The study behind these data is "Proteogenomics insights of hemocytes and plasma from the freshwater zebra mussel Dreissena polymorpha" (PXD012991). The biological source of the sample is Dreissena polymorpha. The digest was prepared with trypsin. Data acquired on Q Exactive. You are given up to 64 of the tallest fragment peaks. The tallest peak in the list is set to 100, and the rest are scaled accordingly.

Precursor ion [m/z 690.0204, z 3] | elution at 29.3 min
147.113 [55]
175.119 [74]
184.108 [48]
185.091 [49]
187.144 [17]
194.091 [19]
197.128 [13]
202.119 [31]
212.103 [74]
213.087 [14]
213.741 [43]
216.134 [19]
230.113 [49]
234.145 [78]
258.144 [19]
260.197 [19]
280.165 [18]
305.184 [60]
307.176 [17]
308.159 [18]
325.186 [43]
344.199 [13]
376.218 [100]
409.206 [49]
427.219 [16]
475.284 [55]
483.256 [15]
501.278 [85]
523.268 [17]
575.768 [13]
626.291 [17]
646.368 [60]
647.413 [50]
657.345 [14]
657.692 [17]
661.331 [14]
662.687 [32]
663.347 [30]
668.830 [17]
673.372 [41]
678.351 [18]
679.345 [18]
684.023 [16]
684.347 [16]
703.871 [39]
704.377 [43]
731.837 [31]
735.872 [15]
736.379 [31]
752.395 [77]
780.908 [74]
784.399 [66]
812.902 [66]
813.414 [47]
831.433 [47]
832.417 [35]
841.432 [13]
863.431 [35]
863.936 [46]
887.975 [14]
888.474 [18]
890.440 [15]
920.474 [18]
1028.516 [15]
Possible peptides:
1. QTLTGPPESM[Oxidation]REHIVAASK, probability 99%
PTMs: oxidation on M10; Molecular formula: C87H146N26O30S; Calculated monoisotopic mass: 2067.0419 Da; Explained intensity: 53%; Cleavages seen: 10 of 18; From protein: Eukaryotic translation initiation factor 3 subunit C (DPMN_006469, A0A9D4MRZ6); Protein positions: 727-745; Observed mass: 2067.039 Da
Ion assignments:
147.113 [55] y1
175.119 [74] none
184.108 [48] none
185.091 [49] none
187.144 [17] none
194.091 [19] none
197.128 [13] none
202.119 [31] a2
212.103 [74] b2-H2O
213.087 [14] b2-NH3
213.741 [43] none
216.134 [19] y2-H2O
230.113 [49] b2
234.145 [78] y2
258.144 [19] none
260.197 [19] none
280.165 [18] none
305.184 [60] y3
307.176 [17] none
308.159 [18] none
325.186 [43] b3-H2O
344.199 [13] none
376.218 [100] y4
409.206 [49] none
427.219 [16] b4-NH3
475.284 [55] y5
483.256 [15] b5-H2O
501.278 [85] none
523.268 [17] none
575.768 [13] none
626.291 [17] none
646.368 [60] none
647.413 [50] none
657.345 [14] none
657.692 [17] none
661.331 [14] none
662.687 [32] none
663.347 [30] none
668.830 [17] none
673.372 [41] none
678.351 [18] b7-NH3
679.345 [18] none
684.023 [16] precursor-H2O 3+
684.347 [16] precursor-NH3 3+
703.871 [39] y13-CH4SO 2+
704.377 [43] y13-CH4SO 2+ isotope
731.837 [31] b13-H2O 2+
735.872 [15] y13 2+
736.379 [31] none
752.395 [77] y14-CH4SO 2+
780.908 [74] y15-CH4SO 2+
784.399 [66] y14 2+
812.902 [66] y15 2+
813.414 [47] none
831.433 [47] y16-CH4SO 2+
832.417 [35] none
841.432 [13] none
863.431 [35] y16 2+
863.936 [46] y16 2+ isotope
887.975 [14] none
888.474 [18] none
890.440 [15] none
920.474 [18] none
1028.516 [15] none